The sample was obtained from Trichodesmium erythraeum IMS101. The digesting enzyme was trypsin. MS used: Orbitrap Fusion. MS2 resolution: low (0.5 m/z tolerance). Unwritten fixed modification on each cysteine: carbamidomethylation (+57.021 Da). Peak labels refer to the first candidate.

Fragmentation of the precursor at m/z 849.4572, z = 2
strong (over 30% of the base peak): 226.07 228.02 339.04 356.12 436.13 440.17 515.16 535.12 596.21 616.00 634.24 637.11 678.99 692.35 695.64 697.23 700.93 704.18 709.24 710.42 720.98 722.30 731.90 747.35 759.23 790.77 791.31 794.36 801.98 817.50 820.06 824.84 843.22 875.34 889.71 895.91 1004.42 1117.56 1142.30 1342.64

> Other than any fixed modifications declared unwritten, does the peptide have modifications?
No reportable modification.

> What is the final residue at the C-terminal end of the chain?
It is lysine (K).

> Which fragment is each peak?
436.13 [y(4)]; 535.12 [y(5)]; 634.24 [y(6)]; 747.35 [y(7)]; 875.34 [y(8)]; 1004.42 [y(9)]; 1117.56 [y(10)]; 1342.64 [y(12)]; 228.02 [b(2)]; 356.12 [b(3)]; 339.04 [b(3)-NH3]

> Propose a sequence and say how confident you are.
INQPQIEQIVVSSDK
Confidence: 0.99